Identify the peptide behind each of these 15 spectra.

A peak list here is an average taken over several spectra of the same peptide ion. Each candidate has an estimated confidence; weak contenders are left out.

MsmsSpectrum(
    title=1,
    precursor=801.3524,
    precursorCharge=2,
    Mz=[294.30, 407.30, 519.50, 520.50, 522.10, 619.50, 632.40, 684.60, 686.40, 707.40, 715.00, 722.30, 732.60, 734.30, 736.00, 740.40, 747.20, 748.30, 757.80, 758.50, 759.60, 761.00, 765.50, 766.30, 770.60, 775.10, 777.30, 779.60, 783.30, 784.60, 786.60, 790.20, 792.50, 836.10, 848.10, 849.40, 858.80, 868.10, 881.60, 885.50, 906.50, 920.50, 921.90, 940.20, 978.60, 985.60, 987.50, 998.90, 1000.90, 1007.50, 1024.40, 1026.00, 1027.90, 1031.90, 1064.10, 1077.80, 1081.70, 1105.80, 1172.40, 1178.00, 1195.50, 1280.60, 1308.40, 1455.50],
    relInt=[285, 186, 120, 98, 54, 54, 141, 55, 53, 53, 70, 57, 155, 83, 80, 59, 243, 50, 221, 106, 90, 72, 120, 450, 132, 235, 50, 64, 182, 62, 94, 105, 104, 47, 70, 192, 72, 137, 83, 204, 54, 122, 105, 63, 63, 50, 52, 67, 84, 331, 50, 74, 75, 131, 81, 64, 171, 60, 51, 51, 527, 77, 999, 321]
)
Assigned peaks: 1308.40 [b12], 1195.50 [b11], 1007.50 [y9], 1455.50 [b13], 294.30 [y2], 849.40 [y7], 407.30 [y3], 868.10 [b8], 920.50 [y8], 792.50 [p-H2O²⁺], 734.30 [y6], 619.50 [y5]
First choice: C(pyrocam)GSFC(cam)SADDVLIFK (99%)

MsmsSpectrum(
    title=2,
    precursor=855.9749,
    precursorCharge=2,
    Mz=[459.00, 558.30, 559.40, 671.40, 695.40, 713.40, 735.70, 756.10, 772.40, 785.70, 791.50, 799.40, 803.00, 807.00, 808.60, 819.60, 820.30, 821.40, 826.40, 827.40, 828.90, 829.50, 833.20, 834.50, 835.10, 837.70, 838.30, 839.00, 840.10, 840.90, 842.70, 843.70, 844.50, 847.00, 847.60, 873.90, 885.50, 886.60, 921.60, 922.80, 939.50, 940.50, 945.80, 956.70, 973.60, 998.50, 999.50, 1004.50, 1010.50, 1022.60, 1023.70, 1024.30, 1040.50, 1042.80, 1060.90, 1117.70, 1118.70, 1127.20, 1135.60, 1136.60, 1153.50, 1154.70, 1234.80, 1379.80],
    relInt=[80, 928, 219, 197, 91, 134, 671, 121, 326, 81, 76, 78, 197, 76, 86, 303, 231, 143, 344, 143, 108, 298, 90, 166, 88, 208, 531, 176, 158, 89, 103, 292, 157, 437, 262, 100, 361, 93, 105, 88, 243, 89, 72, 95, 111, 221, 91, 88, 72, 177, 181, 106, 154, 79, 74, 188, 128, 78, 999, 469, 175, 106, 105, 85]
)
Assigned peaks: 1135.60 [y10], 558.30 [y5], 1136.60 [y10+i], 847.00 [p-H2O²⁺], 885.50 [y8], 826.40 [b7], 772.40 [y7], 939.50 [b8], 998.50 [y9], 559.40 [y5+i], 671.40 [y6], 1022.60 [b9-H2O], 1153.50 [b10], 1040.50 [b9], 827.40 [b7+i], 713.40 [b6], 756.10 [y13²⁺], 1154.70 [b10+i], 1234.80 [y11], 886.60 [y8+i], 695.40 [b6-H2O], 999.50 [y9+i], 940.50 [b8+i], 1379.80 [b12], 791.50 [y14²⁺]
First choice: EAYLVHLLTIPENAK (99%)

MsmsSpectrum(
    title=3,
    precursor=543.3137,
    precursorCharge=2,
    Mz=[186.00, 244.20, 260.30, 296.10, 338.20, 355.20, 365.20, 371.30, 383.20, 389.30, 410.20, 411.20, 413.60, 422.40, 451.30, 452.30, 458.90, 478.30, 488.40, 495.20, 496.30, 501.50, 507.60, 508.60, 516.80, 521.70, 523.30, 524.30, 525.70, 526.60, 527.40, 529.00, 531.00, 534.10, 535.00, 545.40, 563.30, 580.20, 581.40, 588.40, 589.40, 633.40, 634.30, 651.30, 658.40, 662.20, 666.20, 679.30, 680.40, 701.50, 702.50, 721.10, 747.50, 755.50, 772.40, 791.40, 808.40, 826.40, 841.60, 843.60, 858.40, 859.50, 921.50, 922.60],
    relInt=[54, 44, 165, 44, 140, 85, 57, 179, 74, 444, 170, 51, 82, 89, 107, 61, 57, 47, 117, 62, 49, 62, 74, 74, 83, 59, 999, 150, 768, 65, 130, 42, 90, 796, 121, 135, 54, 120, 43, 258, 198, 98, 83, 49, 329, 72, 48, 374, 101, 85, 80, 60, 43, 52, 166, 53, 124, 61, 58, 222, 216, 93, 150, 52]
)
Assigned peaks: 523.30 [b5-H2O], 534.10 [p-H2O²⁺], 389.30 [y3], 658.40 [y6], 843.60 [y8], 371.30 [y3-H2O], 410.20 [b4-H2O], 772.40 [y7], 260.30 [y2], 921.50 [b9-H2O], 545.40 [y5], 527.40 [y5-H2O], 808.40 [b8-H2O], 488.40 [y4], 422.40 [y8²⁺], 826.40 [b8], 755.50 [y7-NH3]
First choice: ELANLGVELK (99%)

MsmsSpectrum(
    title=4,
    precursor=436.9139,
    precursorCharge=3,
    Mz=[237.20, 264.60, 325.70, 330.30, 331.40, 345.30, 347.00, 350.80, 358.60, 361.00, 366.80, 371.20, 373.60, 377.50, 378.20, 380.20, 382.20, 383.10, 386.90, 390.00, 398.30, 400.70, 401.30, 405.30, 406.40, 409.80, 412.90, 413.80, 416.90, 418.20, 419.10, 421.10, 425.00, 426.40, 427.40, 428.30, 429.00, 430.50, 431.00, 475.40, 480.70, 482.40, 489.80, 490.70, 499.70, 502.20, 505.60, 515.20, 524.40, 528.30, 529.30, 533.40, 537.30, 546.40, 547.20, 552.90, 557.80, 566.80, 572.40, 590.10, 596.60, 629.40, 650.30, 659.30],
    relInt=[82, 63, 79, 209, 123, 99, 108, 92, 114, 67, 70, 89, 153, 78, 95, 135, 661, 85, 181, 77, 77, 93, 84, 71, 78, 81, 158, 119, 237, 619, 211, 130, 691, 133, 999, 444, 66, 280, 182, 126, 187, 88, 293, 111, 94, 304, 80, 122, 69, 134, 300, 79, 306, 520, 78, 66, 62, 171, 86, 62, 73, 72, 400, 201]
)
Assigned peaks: 382.20 [b7²⁺], 418.20 [y4], 546.40 [y5], 650.30 [b6], 537.30 [b5], 529.30 [y10²⁺], 489.80 [b9²⁺], 419.10 [y4+i], 330.30 [y6²⁺], 659.30 [y6], 386.90 [y7²⁺], 528.30 [y5-H2O], 533.40 [b10²⁺], 325.70 [b6²⁺]
First choice: HNATILLQSSPK (99%)

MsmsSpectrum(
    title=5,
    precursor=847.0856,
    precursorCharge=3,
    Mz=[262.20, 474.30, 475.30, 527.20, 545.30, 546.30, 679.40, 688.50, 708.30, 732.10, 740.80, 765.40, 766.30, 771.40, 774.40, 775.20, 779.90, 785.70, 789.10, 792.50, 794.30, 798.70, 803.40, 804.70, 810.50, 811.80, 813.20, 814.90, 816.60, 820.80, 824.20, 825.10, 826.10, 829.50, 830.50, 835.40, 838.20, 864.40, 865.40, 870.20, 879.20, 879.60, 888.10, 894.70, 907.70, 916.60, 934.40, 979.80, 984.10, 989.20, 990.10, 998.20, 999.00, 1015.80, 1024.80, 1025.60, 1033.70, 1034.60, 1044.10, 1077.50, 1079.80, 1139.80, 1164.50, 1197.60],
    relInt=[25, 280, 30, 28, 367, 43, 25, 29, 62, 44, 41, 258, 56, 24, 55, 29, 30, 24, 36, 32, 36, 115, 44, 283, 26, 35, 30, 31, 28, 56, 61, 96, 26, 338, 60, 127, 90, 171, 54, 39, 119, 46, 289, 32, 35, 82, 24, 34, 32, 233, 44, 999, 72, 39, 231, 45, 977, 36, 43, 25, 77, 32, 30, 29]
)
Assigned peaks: 998.20 [b21²⁺], 1033.70 [b22²⁺], 545.30 [y5], 829.50 [b18-H2O²⁺], 888.10 [b19²⁺], 804.70 [y24³⁺], 474.30 [y4], 765.40 [y7], 989.20 [b21-H2O²⁺], 1024.80 [b22-H2O²⁺], 864.40 [y8], 879.20 [b19-H2O²⁺], 838.20 [b18²⁺], 916.60 [b20²⁺], 1079.80 [y21²⁺], 708.30 [y6], 766.30 [y7+i], 865.40 [y8+i], 1044.10 [y20²⁺], 546.30 [y5+i], 740.80 [y14²⁺], 894.70 [y17²⁺], 1164.50 [y11], 475.30 [y4+i], 688.50 [b15²⁺], 1077.50 [y10], 262.20 [y2]
First choice: GAPGVAADIGHINTTSNVVGYAPDDK (99%)

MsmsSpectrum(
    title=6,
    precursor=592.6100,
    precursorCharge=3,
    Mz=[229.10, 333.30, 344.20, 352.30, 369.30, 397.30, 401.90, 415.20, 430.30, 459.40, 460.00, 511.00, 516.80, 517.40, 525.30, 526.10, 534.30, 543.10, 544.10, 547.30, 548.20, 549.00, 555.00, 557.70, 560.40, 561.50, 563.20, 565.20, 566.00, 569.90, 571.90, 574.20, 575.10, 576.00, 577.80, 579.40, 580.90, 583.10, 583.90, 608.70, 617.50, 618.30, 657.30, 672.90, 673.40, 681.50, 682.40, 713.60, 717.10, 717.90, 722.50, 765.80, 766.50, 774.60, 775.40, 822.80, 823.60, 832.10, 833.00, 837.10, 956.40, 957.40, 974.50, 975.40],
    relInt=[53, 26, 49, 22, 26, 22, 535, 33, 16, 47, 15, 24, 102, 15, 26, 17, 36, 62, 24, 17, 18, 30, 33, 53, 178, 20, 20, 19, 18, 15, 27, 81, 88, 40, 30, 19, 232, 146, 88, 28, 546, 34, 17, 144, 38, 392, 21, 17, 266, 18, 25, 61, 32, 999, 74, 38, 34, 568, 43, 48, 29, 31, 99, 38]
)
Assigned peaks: 774.60 [y14²⁺], 832.10 [y15²⁺], 617.50 [y11²⁺], 401.90 [y7²⁺], 681.50 [y12²⁺], 717.10 [y13²⁺], 560.40 [y10²⁺], 516.80 [y9²⁺ or y14³⁺], 974.50 [b9], 229.10 [b2], 344.20 [b3], 459.40 [y8²⁺], 975.40 [b9+i], 415.20 [b4], 956.40 [b9-H2O], 525.30 [b5-H2O], 333.30 [y3], 722.50 [b13²⁺]
First choice: IDDAQNSDDVRVDGTR (99%)

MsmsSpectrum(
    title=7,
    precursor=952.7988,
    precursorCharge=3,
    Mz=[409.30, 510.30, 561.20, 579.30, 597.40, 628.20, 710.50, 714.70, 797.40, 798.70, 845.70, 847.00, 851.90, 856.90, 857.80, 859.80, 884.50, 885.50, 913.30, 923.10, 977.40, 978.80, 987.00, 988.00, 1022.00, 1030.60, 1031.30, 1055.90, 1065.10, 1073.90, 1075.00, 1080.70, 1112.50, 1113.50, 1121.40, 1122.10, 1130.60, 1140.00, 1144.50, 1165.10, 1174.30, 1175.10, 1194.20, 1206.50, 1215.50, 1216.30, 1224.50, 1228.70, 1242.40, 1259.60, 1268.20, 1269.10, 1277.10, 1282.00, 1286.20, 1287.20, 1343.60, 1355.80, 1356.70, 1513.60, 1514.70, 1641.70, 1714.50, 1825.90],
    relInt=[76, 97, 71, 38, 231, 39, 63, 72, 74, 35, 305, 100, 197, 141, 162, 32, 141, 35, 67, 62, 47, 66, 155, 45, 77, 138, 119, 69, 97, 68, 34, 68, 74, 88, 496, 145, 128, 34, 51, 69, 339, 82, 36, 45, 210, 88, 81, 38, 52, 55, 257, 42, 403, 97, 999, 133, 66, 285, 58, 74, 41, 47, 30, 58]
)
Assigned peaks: 1286.20 [y24²⁺], 1121.40 [b22-H2O²⁺], 1277.10 [y24-H2O²⁺], 1174.30 [b23²⁺], 1355.80 [b26²⁺], 597.40 [y5], 1215.50 [y11], 987.00 [b19²⁺], 856.90 [b17²⁺], 884.50 [y8], 1130.60 [b22²⁺], 1031.30 [y9], 510.30 [y4], 1282.00 [b25²⁺], 1065.10 [b21-H2O²⁺], 1113.50 [b11], 1216.30 [y11+i], 1224.50 [b24²⁺ or b12-H2O], 409.30 [y3], 797.40 [y7], 1165.10 [b23-H2O²⁺], 1080.70 [y20²⁺], 710.50 [y6], 1825.90 [b18], 1242.40 [b12], 1144.50 [y10], 1641.70 [b16], 579.30 [y5-H2O], 1228.70 [y23-H2O²⁺], 1194.20 [y22²⁺], 885.50 [y8+i]
First choice: DGIPSNLTDTVETGIQALM(ox)SSLSTDFK (99%)

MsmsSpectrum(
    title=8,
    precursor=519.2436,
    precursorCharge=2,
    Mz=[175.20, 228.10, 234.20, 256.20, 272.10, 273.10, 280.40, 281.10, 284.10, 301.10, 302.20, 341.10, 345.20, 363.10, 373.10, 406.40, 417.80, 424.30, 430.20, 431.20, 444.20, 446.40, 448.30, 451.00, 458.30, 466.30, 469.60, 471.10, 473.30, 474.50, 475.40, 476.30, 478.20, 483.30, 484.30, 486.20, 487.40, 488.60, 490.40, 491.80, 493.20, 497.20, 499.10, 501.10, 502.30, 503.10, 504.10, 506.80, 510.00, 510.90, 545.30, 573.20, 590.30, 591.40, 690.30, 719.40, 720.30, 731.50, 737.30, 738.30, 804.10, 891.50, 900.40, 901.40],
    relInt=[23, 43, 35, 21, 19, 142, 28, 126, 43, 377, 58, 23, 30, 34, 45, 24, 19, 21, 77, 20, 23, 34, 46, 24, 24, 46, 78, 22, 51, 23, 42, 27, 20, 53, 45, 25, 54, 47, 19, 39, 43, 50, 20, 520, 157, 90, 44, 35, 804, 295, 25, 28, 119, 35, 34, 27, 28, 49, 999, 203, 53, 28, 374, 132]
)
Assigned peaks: 737.30 [y6], 510.00 [p-H2O²⁺], 301.10 [b2], 900.40 [y7], 738.30 [y6+i], 273.10 [a2], 901.40 [y7+i], 590.30 [y5], 430.20 [b3-H2O], 448.30 [b3], 234.20 [y2], 591.40 [y5+i], 690.30 [b5], 720.30 [y6-NH3], 891.50 [b7], 573.20 [y5-NH3], 719.40 [y6-H2O], 458.30 [y4-H2O], 431.20 [b3-H2O+i]
First choice: HYFNQNSK (99%)

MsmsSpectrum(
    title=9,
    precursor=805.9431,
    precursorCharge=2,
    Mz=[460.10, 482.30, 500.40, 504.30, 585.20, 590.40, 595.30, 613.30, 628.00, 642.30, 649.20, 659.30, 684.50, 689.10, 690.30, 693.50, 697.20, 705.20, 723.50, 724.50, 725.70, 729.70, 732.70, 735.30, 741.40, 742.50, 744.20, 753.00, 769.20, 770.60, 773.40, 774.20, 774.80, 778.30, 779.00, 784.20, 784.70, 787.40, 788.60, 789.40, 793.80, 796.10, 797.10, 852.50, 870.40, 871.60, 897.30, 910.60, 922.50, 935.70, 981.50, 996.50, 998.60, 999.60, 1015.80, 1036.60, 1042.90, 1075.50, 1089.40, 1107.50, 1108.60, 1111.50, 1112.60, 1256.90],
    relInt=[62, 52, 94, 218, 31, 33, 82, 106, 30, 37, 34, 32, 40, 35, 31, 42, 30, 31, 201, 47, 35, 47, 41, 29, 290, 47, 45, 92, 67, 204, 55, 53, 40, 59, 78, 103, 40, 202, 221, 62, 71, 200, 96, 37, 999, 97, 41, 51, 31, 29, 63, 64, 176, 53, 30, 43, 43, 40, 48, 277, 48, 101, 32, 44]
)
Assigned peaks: 870.40 [y8], 741.40 [b7], 1107.50 [b11], 504.30 [y4], 770.60 [y14²⁺], 723.50 [b7-H2O], 998.60 [y9], 613.30 [b6], 1111.50 [y10], 871.60 [y8+i], 500.40 [b5], 595.30 [b6-H2O], 981.50 [y9-NH3], 773.40 [y7], 999.60 [y9+i], 482.30 [b5-H2O], 1108.60 [b11+i], 742.50 [b7+i], 1036.60 [b10], 852.50 [y8-H2O], 659.30 [y6-NH3], 1112.60 [y10+i]
First choice: ATLDVIQPPTAPPYK (99%)

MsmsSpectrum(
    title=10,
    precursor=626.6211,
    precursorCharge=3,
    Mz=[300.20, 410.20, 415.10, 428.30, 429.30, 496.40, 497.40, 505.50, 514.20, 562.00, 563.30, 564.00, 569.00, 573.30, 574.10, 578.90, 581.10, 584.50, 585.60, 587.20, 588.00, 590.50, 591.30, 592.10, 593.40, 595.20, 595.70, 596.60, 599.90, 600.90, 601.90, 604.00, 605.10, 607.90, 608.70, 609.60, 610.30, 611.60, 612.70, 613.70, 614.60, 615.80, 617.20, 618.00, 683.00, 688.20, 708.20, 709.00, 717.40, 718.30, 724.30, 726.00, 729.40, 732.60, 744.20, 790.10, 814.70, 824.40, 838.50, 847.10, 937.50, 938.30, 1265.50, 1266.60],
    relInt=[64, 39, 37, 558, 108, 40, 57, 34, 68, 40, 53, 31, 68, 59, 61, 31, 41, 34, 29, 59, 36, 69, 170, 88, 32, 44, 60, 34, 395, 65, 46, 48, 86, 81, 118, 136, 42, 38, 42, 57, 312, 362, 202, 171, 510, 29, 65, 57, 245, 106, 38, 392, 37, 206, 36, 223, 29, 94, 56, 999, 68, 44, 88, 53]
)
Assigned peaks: 847.10 [y14²⁺], 428.30 [y4], 683.00 [y11²⁺], 726.00 [b12²⁺], 790.10 [y13²⁺], 732.60 [y12²⁺], 617.20 [y10-H2O²⁺], 429.30 [y4+i], 607.90 [y15³⁺], 514.20 [b5], 300.20 [b3], 610.30 [b6-NH3], 410.20 [y4-H2O], 415.10 [b4]
First choice: GQNDVINFHYM(ox)DPPSK (90%)

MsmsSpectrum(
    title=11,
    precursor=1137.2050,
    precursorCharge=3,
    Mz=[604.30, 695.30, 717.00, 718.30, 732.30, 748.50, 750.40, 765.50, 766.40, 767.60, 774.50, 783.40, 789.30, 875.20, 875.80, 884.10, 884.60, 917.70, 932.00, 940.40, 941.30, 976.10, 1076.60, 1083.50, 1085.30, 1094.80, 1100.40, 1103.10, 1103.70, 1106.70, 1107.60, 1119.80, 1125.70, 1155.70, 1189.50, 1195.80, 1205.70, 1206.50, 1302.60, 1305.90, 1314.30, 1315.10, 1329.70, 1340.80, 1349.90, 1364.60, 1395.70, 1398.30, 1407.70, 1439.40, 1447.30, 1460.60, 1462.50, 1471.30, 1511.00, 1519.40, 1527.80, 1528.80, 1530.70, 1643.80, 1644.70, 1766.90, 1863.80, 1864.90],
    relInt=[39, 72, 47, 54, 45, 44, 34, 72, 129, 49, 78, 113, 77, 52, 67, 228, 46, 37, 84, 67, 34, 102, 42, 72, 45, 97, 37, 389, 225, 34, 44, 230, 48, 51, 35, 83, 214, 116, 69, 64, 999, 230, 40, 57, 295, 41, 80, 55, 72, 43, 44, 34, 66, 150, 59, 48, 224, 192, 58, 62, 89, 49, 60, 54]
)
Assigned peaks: 1314.30 [y26²⁺], 1103.10 [b23²⁺], 1349.90 [y27²⁺], 884.10 [y17²⁺], 1527.80 [y31²⁺], 1205.70 [y12], 1206.50 [y12+i], 783.40 [b9], 976.10 [y19²⁺], 789.30 [y7], 1083.50 [b12-NH3], 695.30 [b8-NH3], 940.40 [y18²⁺], 1643.80 [b18], 1863.80 [b20], 1530.70 [b17], 718.30 [y6], 1864.90 [b20+i], 1155.70 [y23²⁺], 1766.90 [y17], 717.00 [y14²⁺], 1447.30 [b31²⁺], 1076.60 [y21²⁺], 604.30 [y5]
First choice: ANAVNGANAPGYGTSNALGYNNISSNGAANSLEQK (90%)

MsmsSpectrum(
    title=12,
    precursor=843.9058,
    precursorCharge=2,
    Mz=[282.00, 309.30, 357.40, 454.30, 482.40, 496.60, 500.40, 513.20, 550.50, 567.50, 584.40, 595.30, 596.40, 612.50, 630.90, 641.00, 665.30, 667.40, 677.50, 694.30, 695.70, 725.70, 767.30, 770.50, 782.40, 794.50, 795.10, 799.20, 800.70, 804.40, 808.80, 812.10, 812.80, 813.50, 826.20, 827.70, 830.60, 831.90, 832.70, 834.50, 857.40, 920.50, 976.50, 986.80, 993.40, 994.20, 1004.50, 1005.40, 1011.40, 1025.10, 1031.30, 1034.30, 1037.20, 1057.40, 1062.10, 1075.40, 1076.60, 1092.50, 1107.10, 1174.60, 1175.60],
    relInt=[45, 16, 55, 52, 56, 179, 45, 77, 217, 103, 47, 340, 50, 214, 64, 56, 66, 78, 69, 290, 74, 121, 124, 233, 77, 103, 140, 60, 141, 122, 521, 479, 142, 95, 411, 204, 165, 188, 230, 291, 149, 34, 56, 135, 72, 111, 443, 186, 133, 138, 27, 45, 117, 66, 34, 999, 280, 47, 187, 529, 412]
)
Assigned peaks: 1075.40 [y9], 1174.60 [y10], 1004.50 [y8], 1175.60 [y10+i], 595.30 [y5], 694.30 [y6], 1076.60 [y9+i], 612.50 [b6], 1005.40 [y8+i], 830.60 [b8], 857.40 [y7], 813.50 [b8-NH3], 513.20 [b5], 665.30 [b7-H2O], 976.50 [b9-NH3], 596.40 [y5+i], 584.40 [a6], 1092.50 [b10]
First choice: IGDNLVAFYVGDEM(ox)K (90%)

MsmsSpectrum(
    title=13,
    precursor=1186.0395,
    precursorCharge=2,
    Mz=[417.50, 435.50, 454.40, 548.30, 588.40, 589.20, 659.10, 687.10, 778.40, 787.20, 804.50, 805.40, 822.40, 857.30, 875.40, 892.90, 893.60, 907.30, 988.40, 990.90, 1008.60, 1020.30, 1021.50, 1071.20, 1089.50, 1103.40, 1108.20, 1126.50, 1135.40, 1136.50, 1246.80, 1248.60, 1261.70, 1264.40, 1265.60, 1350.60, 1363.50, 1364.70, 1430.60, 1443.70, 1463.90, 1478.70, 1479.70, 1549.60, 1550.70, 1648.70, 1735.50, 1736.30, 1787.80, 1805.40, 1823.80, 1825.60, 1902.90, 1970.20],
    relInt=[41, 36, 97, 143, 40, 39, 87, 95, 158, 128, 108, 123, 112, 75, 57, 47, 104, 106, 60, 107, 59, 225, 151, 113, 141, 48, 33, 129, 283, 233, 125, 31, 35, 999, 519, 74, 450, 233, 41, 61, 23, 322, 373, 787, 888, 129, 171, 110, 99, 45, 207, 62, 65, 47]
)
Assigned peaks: 1264.40 [y10], 1550.70 [y13+i], 1549.60 [y13], 1265.60 [y10+i], 1363.50 [y11], 1478.70 [y12], 1135.40 [y9], 1136.50 [y9+i], 1364.70 [y11+i], 1823.80 [b18], 1735.50 [y15], 778.40 [y6], 548.30 [y4], 1089.50 [b12-H2O], 1648.70 [y14], 805.40 [b9-NH3], 822.40 [b9], 1736.30 [y15+i], 804.50 [b9-H2O], 907.30 [y7], 893.60 [b10], 1350.60 [b14], 1008.60 [b11], 875.40 [b10-H2O]
First choice: GTGVSFSSVADVENNETEIEMR (99%)

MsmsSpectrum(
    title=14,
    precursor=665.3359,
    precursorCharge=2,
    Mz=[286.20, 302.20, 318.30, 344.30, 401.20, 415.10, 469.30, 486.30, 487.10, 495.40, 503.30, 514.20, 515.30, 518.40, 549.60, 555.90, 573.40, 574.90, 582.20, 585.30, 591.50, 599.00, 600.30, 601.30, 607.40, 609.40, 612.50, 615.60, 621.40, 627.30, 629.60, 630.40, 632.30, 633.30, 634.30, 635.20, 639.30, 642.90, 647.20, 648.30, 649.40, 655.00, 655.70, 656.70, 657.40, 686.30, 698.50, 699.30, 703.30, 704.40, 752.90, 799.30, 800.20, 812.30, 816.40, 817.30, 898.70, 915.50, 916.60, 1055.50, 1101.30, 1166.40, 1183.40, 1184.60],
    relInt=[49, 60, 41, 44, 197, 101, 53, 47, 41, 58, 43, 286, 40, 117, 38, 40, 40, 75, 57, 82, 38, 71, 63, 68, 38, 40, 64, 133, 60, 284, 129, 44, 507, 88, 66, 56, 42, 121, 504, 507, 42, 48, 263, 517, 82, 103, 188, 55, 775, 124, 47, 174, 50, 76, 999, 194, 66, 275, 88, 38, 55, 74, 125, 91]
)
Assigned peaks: 816.40 [y7], 703.30 [y6], 656.70 [p-H2O²⁺], 632.30 [y5], 514.20 [b5], 627.30 [b6], 915.50 [y8], 817.30 [y7+i], 799.30 [y7-NH3], 1183.40 [b11], 704.40 [y6+i], 518.40 [y4], 686.30 [y6-NH3], 415.10 [b4], 1184.60 [b11+i], 916.60 [y8+i], 633.30 [y5+i], 812.30 [b8], 800.20 [y7-NH3+i], 486.30 [a5], 515.30 [b5+i], 1055.50 [b10]
First choice: IDDAVLANNEQK (99%)

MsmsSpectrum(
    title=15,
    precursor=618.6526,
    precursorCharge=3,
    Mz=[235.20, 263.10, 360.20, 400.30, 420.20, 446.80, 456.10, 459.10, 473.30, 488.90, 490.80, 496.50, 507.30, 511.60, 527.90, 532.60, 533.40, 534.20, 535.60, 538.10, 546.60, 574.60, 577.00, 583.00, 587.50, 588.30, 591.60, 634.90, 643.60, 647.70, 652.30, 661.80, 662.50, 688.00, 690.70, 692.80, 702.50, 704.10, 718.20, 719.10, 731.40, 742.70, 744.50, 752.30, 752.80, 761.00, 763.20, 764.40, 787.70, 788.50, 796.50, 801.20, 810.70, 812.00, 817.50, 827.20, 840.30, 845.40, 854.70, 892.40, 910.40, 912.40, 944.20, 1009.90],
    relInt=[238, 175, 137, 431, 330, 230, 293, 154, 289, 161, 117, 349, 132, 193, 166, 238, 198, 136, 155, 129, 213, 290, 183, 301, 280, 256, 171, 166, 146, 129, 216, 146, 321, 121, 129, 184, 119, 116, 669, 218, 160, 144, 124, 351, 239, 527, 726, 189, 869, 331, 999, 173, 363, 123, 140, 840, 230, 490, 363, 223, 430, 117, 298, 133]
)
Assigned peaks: 796.50 [y15²⁺], 763.20 [y7], 718.20 [b13²⁺], 761.00 [y14²⁺], 845.40 [b8], 910.40 [y8], 810.70 [b15²⁺], 854.70 [b16²⁺], 420.20 [y4], 662.50 [y6], 652.30 [y12²⁺ or b12-H2O²⁺], 263.10 [b2]
First choice: DFAFAHGVVFTELSVSK (99%)

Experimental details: Organism: Schizosaccharomyces pombe. Spectra were acquired by CID fragmentation. MS2 resolution: low (0.5 m/z tolerance).